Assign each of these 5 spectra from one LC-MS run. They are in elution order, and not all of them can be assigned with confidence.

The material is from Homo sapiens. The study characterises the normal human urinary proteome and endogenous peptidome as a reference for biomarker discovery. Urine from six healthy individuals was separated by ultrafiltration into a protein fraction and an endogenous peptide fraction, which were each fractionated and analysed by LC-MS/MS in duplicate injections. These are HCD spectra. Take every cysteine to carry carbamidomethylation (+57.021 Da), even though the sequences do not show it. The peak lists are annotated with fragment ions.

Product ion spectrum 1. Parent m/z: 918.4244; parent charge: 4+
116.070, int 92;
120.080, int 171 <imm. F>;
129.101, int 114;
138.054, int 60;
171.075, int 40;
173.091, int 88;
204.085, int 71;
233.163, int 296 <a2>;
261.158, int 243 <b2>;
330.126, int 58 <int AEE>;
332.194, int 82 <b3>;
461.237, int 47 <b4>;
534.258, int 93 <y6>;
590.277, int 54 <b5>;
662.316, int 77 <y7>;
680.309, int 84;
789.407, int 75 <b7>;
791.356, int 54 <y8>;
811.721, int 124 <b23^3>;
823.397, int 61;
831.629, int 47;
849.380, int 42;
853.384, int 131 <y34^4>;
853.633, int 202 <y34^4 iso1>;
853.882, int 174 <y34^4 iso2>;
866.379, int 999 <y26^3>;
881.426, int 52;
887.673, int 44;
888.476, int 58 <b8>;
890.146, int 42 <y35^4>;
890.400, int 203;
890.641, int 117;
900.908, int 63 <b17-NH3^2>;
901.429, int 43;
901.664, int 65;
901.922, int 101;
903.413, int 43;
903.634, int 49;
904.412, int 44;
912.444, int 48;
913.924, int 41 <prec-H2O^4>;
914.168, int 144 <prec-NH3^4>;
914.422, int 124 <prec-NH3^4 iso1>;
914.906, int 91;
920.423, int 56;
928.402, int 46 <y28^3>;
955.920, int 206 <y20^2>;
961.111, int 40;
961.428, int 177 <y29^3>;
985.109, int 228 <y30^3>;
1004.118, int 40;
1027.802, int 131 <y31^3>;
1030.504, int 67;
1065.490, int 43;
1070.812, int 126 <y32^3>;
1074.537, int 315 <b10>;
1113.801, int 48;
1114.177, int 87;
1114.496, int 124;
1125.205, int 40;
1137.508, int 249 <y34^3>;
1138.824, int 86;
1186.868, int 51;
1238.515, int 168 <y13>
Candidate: LFAEEKAVADTRDQADGSRASVDSGSSEEQGGSSRA
Assignment confidence: fairly confident, 90%

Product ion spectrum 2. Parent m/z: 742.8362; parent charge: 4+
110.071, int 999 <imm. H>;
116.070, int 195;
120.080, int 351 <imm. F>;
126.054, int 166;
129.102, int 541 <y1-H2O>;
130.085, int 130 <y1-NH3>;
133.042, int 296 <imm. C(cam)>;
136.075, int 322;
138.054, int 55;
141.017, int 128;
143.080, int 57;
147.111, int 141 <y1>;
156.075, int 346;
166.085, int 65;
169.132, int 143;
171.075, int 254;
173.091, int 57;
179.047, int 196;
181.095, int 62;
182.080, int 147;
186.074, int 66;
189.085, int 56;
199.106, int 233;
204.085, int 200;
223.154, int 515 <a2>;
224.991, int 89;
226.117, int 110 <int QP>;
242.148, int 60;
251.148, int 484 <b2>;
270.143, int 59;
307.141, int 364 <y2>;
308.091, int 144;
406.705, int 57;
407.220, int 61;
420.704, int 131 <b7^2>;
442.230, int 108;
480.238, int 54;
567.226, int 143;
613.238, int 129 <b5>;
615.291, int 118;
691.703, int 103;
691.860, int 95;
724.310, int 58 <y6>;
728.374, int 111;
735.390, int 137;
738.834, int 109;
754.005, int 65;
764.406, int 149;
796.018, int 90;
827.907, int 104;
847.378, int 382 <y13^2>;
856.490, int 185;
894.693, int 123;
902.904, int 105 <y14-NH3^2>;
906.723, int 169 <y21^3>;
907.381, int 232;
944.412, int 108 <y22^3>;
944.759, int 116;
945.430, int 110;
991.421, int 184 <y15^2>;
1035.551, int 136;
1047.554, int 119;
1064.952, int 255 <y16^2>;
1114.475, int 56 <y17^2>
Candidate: HLSCDKVFCQPWQRCIEGTCVCK
Assignment confidence: fairly confident, 90%

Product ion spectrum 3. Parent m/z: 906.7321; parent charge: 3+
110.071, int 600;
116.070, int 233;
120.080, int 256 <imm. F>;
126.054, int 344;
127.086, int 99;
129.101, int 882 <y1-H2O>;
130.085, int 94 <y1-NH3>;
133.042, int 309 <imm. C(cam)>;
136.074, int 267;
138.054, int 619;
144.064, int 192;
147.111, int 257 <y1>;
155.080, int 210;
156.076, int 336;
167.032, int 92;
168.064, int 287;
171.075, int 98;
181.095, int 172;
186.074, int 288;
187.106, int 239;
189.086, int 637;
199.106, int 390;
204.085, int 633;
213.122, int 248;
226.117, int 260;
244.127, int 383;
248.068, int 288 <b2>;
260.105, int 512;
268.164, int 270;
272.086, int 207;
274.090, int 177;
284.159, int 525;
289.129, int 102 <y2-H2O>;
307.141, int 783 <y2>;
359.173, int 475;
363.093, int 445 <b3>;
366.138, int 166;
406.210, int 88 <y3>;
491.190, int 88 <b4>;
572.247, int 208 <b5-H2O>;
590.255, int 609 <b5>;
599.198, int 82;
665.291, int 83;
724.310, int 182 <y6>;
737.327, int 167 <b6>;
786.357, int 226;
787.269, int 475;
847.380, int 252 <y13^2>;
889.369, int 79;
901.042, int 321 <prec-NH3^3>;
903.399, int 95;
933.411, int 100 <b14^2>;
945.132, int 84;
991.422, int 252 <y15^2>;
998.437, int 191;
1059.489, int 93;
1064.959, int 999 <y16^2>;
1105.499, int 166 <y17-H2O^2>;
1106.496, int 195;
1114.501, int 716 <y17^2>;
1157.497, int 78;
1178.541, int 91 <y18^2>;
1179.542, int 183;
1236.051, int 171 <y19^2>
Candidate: SCDKVFCQPWQRCIEGTCVCK
Assignment confidence: confident, 99%

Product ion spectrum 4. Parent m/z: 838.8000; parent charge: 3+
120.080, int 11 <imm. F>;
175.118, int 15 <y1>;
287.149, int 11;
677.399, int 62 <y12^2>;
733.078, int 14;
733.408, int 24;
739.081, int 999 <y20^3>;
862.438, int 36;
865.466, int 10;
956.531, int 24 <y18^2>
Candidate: (+42.01)-TRFRSGSVIDQSRVLNLGPITR
Assignment confidence: tentative, 60%

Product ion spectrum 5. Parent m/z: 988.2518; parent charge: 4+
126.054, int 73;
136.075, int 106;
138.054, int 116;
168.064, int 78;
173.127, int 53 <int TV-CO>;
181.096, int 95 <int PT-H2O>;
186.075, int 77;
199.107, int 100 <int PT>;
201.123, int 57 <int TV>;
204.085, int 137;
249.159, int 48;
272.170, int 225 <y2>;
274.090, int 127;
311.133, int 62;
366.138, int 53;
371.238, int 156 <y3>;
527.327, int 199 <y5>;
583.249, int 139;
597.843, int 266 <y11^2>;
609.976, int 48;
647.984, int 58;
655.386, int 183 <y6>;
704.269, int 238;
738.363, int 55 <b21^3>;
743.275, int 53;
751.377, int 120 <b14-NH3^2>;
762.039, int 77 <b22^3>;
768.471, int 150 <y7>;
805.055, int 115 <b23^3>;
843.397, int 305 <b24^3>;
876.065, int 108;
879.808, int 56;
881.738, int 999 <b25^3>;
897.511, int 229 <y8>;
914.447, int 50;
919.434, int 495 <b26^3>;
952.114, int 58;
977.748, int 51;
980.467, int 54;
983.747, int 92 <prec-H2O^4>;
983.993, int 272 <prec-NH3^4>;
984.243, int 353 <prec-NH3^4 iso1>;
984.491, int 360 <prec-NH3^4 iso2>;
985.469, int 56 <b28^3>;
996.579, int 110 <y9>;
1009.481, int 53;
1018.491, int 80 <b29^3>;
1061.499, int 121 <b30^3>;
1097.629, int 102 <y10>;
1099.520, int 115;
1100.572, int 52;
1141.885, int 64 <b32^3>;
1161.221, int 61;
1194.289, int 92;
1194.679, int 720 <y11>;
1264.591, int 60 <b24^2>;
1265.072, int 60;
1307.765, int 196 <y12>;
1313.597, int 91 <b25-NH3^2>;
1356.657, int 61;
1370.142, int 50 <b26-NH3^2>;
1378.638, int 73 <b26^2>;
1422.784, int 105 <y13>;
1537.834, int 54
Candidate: (+42.01)-SETSRTAFGGRRAVPPNNSNAAEDDLPTVELQGVVPR
Assignment confidence: fairly confident, 90%